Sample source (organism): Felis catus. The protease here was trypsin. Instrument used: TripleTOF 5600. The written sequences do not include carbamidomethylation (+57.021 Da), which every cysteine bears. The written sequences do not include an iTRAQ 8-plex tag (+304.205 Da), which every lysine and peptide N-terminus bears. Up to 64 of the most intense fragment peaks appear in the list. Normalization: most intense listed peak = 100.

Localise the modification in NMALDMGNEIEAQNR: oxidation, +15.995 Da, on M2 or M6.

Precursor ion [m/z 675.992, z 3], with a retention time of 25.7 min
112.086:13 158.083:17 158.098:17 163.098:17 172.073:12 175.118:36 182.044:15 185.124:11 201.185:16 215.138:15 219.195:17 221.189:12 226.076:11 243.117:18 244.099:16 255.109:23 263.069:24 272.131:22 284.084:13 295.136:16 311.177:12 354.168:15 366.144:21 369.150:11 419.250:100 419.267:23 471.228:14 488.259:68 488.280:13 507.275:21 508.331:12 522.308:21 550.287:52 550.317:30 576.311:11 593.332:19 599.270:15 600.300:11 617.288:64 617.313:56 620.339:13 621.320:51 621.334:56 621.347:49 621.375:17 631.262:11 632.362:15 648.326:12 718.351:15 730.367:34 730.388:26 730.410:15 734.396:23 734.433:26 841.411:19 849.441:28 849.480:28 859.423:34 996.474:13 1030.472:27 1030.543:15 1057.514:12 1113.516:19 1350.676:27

Evidence: b(2) at 550.287, b(3) at 621.334 and b(5) at 849.441. Fits M6. Does not fit M2. NMALDM[+15.9949]GNEIEAQNR, modified at M6.

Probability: 0.99
Ion assignments: [(175.118, "y(1) +R"), (488.259, "y(4) +AQN"), (730.388, "y(6) +IE"), (859.423, "y(7) +E"), (1030.472, "y(9) +GN"), (419.250, "b(1) +N"), (550.287, "b(2) +M"), (621.334, "b(3) +A"), (849.441, "b(5) +LD"), (996.474, "b(6) +M[+15.9949]"), (272.131, "y(2)-NH3"), (471.228, "y(4)-NH3"), (841.411, "y(7)-H2O"), (1113.516, "y(10)-CH4SO"), (522.308, "a(2)"), (593.332, "a(3)"), (112.086, "imm R-NH3")]